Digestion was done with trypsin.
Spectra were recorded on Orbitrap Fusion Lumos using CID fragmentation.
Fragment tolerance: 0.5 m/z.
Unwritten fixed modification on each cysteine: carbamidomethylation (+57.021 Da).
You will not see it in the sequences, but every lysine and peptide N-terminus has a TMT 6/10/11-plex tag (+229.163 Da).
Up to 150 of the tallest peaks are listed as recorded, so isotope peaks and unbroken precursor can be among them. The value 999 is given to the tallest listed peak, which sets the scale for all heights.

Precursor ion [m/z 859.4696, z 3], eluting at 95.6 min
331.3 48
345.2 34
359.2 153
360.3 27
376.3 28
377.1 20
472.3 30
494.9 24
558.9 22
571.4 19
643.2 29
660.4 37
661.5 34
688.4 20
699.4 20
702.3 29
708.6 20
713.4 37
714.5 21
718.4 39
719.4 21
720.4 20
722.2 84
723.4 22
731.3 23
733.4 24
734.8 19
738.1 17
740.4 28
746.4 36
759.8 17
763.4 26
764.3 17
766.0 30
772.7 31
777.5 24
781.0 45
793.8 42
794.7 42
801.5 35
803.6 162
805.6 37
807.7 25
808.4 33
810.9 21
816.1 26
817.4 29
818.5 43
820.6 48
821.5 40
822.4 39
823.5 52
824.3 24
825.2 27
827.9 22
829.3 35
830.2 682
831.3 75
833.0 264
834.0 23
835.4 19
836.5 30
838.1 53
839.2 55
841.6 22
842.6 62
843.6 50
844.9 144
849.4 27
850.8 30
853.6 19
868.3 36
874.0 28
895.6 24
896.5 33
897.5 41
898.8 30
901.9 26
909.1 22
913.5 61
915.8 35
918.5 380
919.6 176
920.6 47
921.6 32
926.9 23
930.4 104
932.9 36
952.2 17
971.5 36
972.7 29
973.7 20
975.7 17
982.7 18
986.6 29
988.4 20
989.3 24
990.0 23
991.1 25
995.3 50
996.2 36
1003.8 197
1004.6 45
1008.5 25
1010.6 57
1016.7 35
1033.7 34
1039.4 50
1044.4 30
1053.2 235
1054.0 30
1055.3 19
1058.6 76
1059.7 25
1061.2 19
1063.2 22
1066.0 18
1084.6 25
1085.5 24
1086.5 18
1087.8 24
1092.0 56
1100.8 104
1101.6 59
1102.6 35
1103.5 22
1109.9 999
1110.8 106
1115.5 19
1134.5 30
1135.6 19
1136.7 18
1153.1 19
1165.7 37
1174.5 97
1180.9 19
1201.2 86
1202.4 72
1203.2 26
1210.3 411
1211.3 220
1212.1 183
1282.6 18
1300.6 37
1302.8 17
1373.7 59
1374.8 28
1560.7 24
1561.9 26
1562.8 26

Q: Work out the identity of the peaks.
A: 472.3: y4, 571.4: y5, 718.4: y6, 918.5: y8, 1134.5: y10, 803.6: y12(2+), 713.4: b5, 971.5: b7, 722.2: b9(2+), 830.2: b11(2+), 930.4: b13(2+), 1003.8: b14(2+), 1053.2: b15(2+), 359.2: y3 or b1, 1100.8: b16-H2O(2+) or y18-H2O(2+), 1109.9: y18(2+) or b16(2+), 714.5: b5 isotope, 719.4: y6 isotope, 919.6: y8 isotope, 1135.6: y10 isotope

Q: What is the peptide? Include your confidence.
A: EPTGVEENKTDSLFVLPSR (99%)

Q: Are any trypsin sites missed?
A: 1, on the C-terminal side of K9.

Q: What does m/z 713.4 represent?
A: Identity of m/z 713.4: b5 - the first 5 residues (EPTGV), charge 1+.